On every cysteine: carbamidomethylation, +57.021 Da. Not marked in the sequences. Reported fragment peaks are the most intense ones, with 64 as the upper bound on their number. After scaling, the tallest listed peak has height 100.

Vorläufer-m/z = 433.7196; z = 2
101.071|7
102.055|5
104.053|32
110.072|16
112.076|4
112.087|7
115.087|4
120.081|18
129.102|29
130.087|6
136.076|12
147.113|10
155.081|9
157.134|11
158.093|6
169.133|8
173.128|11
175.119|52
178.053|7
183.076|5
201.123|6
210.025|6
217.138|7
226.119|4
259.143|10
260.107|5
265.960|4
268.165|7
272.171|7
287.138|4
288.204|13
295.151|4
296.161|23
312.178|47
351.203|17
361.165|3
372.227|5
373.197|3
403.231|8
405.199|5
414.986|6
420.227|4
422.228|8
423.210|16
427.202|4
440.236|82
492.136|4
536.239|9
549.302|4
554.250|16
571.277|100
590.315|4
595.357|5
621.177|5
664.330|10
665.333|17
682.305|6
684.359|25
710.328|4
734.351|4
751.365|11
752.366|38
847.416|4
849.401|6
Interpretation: [Gln->pyro-Glu]-QALMQHR
Probability: 0.98
Modifications: cyclisation to pyroglutamate on the N-terminus | Molecular formula: C36H59N13O10S | Theoretical neutral mass: 865.4229 Da | Error: +2.1 ppm | Matched intensity: 56% | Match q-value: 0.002 | Precursor neutral mass: 865.425 Da | Order not shown by the fragments: Q1-A2
Fragment ions:
mz,ion
101.071,immonium Q
104.053,immonium M
110.072,immonium H
112.087,immonium R-NH3
155.081,a2
158.093,y1-NH3
175.119,y1
183.076,b2
260.107,int(MQ)
268.165,a3
295.151,y2-NH3
296.161,b3
312.178,y2
422.228,y3-H2O
423.210,y3-NH3
427.202,b4
440.236,y3
554.250,y4-NH3
571.277,y4
684.359,y5

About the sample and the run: Peptides were generated by digestion with trypsin. These are deconvoluted peaks, so an ion of higher charge, the precursor included, can appear at its 1+ m/z.